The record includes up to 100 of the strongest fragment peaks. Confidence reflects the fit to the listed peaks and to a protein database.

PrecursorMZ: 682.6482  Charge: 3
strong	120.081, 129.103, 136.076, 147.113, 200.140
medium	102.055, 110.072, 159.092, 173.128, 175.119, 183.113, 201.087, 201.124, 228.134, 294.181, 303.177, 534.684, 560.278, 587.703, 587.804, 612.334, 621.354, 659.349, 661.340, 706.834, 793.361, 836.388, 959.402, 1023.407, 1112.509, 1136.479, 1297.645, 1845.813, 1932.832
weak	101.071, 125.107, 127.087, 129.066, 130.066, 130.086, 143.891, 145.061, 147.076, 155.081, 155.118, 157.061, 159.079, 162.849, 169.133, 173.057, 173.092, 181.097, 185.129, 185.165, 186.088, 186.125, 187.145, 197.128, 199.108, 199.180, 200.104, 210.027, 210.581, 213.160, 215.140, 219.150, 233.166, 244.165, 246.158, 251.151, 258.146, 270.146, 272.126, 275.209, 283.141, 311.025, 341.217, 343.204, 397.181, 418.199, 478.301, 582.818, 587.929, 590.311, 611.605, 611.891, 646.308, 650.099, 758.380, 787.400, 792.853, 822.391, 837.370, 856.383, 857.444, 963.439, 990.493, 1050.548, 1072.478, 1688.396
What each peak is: y1 147.113; y2 294.181; y4 478.301; y9 1112.509; y11 1297.645; y12²⁺ 706.834; y14²⁺ 792.853; y15²⁺ 836.388; y17 1845.813; y18 1932.832; b2 201.124; y1-H2O 129.103; y1-NH3 130.086; y5-NH3 590.311; b2-H2O 183.113; b3-H2O 270.146; a2 173.128; imm E 102.055; imm F 120.081
First choice: LSSSSGDN(deam)GKFDENEALFK (98%)
Calculated mass: 2044.9225 Da; Precursor mass error: +0.1 ppm; Share of listed intensity explained: 34%; Bonds covered: 10 of 18; Species: Trypanosoma brucei; Observed mass: 2044.923 Da; Order not fixed by the main ion series: G6-D7, G9-K10, F11-E15, A16-L17

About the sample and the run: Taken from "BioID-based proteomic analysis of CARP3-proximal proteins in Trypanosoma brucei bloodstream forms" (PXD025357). The biological source of the sample is Trypanosoma brucei. The sample: material: cells; time: bloodstream form. Protease used: trypsin. Instrument for these spectra: Q Exactive. Charge deconvolution was applied to those fragments whose charge was readable.